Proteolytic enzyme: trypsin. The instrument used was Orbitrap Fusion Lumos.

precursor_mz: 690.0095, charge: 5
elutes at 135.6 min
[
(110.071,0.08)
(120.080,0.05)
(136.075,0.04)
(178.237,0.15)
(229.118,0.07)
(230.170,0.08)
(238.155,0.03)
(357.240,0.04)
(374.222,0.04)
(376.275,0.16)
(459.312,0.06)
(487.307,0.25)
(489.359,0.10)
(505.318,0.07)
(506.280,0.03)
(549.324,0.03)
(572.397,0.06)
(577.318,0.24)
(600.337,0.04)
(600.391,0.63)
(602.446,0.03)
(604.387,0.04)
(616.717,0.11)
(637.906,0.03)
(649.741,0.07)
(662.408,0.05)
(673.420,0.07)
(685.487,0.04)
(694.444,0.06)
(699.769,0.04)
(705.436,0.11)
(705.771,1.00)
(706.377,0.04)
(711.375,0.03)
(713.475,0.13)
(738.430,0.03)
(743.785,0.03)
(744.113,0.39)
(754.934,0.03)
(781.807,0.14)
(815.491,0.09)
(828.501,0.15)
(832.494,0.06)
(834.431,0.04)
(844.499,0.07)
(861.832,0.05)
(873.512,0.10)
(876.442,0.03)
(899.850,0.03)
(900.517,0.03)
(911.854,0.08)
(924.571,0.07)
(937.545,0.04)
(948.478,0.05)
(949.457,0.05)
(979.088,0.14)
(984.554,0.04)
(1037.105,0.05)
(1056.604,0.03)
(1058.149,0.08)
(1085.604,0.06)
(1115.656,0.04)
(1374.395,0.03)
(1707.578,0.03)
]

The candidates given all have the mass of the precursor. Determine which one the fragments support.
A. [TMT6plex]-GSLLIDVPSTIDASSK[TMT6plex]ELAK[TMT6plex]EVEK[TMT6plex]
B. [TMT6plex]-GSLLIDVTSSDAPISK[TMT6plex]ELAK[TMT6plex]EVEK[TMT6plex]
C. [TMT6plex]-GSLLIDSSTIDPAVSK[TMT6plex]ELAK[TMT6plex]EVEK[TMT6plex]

Candidate C, [TMT6plex]-GSLLIDSSTIDPAVSK[TMT6plex]ELAK[TMT6plex]EVEK[TMT6plex]. Totals of matched b and y ions: 13 for A, 14 for B and 22 for C.

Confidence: confident, 99%
Fragment assignments:
m/z 229.118: int. ID
m/z 230.170: whole tag
m/z 374.222: b2
m/z 376.275: y1
m/z 459.312: a3
m/z 487.307: b3
m/z 505.318: y2
m/z 572.397: a4
m/z 600.391: b4
m/z 604.387: y3
m/z 616.717: y10(3+)
m/z 637.906: y7(2+)
m/z 649.741: y11(3+)
m/z 673.420: y12(3+)
m/z 705.771: y13(3+)
m/z 713.475: b5
m/z 744.113: y14(3+)
m/z 781.807: y15(3+)
m/z 815.491: y16(3+)
m/z 828.501: b6
m/z 844.499: y17(3+)
m/z 873.512: y18(3+)
m/z 911.854: y19(3+)
m/z 924.571: y10(2+)
m/z 984.554: b8-H2O
m/z 1058.149: y13(2+)
m/z 1085.604: b9-H2O
m/z 1115.656: y14(2+)